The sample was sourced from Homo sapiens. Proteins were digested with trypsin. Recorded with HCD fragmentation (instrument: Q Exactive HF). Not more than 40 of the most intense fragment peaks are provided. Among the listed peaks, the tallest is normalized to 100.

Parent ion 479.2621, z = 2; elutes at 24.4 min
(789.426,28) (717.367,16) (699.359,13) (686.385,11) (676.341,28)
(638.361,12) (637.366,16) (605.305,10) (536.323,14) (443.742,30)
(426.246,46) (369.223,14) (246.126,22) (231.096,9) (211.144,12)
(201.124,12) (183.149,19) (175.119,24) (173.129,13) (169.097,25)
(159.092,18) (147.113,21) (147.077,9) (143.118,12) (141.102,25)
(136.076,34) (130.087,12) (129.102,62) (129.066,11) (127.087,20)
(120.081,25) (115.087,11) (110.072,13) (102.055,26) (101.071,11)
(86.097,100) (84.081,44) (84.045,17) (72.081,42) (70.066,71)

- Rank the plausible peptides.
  {"APLASQGWK": "99%"}

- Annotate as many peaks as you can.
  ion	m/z
P immonium	70.066
Q-NH3 immonium	84.045
K-NH3 immonium	84.081
L/I immonium	86.097
Q immonium	101.071
y1-H2O	129.102
y1-NH3	130.087
a2	141.102
y1	147.113
W immonium	159.092
b2	169.097
y8(2+)	443.742
y5	605.305
y6	676.341
y7	789.426

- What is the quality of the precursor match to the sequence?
  The calculated value is m/z 479.2613, and the resulting error is +1.8 ppm.